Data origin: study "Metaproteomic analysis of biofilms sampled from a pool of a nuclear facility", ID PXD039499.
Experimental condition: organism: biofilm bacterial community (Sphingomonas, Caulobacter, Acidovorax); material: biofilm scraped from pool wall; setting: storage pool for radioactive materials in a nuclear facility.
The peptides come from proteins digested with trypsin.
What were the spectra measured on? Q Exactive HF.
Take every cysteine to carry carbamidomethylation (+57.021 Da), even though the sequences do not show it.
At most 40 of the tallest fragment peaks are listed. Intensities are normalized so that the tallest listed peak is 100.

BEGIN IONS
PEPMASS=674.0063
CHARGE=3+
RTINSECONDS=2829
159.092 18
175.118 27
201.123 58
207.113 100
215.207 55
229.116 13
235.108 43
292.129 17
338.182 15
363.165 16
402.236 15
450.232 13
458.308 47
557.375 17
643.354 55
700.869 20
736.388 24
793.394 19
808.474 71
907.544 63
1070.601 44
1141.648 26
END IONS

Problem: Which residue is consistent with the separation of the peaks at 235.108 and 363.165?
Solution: Peak-to-peak difference 128.057; matches glutamine (Q), residue mass 128.059.

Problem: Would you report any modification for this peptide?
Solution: No.

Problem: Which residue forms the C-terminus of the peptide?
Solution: That is arginine (R).

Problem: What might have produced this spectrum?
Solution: AYQWADGSAYVNHVALVR
P(correct): 99%

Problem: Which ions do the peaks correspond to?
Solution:
ion	m/z
imm W	159.092
y1	175.118
a2	207.113
b2	235.108
int. YQ	292.129
b3	363.165
y4	458.308
y5	557.375
y12++	643.354
y13++	700.869
y14++	736.388
y7	808.474
y8	907.544
y9	1070.601
y10	1141.648

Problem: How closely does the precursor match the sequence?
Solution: Since the calculated m/z is 674.0060, the error works out to +0.4 ppm.

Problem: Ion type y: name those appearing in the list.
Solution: y1, y4, y5, y7, y8, y9, y10, y12, y13 and y14.

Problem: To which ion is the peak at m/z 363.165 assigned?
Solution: m/z 363.165 corresponds to b3, i.e. the first 3 residues (AYQ), charge 1+.

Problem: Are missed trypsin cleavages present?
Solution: None present.